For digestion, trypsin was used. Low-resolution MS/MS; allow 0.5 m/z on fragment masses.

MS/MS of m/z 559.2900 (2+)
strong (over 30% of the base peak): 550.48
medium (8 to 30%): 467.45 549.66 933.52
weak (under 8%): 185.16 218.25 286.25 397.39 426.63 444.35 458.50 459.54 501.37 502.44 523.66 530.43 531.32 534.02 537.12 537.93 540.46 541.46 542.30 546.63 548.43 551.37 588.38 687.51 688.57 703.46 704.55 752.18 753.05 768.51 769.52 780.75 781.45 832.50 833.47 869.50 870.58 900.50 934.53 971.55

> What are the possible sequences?
ALTEDEQLAK
Match confidence: 0.99
Other candidates: none found

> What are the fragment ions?
b2 (185.16); y2 (218.25); y8-H2O 2+ (458.50); y8 2+ (467.45); b5 (530.43); parent-H2O 2+ (550.48); y6 (703.46); y6 13C (704.55); y7 (832.50); y7 13C (833.47); y8 (933.52); y8 13C (934.53); b9 (971.55)

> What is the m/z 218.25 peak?
The peak at m/z 218.25 is the ion y2, which here means the last 2 residues (AK), charge 1+.